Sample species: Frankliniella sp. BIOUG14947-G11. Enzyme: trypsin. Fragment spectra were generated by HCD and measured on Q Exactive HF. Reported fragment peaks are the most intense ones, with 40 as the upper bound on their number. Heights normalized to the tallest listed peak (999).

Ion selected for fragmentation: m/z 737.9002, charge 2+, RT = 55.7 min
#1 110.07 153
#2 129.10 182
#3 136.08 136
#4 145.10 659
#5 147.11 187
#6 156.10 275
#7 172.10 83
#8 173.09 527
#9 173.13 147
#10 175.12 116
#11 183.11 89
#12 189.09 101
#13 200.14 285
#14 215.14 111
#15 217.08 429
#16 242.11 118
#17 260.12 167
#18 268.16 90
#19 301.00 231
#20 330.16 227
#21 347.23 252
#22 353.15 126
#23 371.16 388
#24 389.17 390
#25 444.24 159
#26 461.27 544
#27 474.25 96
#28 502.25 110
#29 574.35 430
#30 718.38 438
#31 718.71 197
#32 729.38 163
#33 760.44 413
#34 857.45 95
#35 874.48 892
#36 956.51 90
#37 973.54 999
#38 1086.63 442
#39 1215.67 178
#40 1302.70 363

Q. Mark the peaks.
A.
m/z 147.11: y1+ +K
m/z 347.23: y2+ +K(+72.02)
m/z 461.27: y3+ +N
m/z 574.35: y4+ +L
m/z 760.44: y5+ +W
m/z 874.48: y6+ +N
m/z 973.54: y7+ +V
m/z 1086.63: y8+ +I
m/z 1215.67: y9+ +E
m/z 1302.70: y10+ +S
m/z 173.09: b2+ +TA
m/z 260.12: b3+ +S
m/z 389.17: b4+ +E
m/z 502.25: b5+ +I
m/z 129.10: y1-H2O+
m/z 444.24: y3-NH3+
m/z 857.45: y6-NH3+
m/z 956.51: y7-NH3+
m/z 242.11: b3-H2O+
m/z 371.16: b4-H2O+
m/z 145.10: a2+
m/z 474.25: a5+
m/z 729.38: prec-NH3++
m/z 189.09: SE-CO internal
m/z 217.08: SE internal
m/z 330.16: SEI internal

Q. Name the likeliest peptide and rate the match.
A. TASEIVNWLNK(+72.02)K
Estimated confidence: 0.90

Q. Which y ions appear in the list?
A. y1, y2, y3, y4, y5, y6, y7, y8, y9 and y10.